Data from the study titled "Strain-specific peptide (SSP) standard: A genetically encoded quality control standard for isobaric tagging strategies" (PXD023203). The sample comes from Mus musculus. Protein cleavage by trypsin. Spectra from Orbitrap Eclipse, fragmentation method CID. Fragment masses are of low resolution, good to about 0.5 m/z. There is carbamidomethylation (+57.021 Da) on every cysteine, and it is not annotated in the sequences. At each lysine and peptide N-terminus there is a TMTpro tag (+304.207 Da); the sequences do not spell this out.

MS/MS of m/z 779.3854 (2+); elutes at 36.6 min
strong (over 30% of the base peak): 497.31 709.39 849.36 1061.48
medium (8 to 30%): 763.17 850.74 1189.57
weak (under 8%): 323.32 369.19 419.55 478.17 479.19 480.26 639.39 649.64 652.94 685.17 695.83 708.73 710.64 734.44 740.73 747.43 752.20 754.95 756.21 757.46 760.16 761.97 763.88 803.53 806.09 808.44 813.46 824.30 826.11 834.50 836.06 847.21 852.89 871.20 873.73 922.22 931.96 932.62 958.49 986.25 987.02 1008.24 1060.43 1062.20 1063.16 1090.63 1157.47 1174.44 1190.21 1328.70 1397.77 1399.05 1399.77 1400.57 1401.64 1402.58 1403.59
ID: NT[Formyl]WDPDQPPR (0.85)
Modified residues: formylation on T2 | Matched intensity: 63% | From protein: Cytochrome P450 2D10 (Cyp2d10, P24456) | Residues: 263-272 | Protein's organism: Mus musculus | Precursor neutral mass: 1556.756 Da | Order not shown by the fragments: N1-W3, P5-D6, P8-R10
Peak labels:
369.19 → y3
479.19 → y4-H2O
497.31 → y4
709.39 → y6
734.44 → b3
849.36 → b4
1061.48 → b6
1189.57 → b7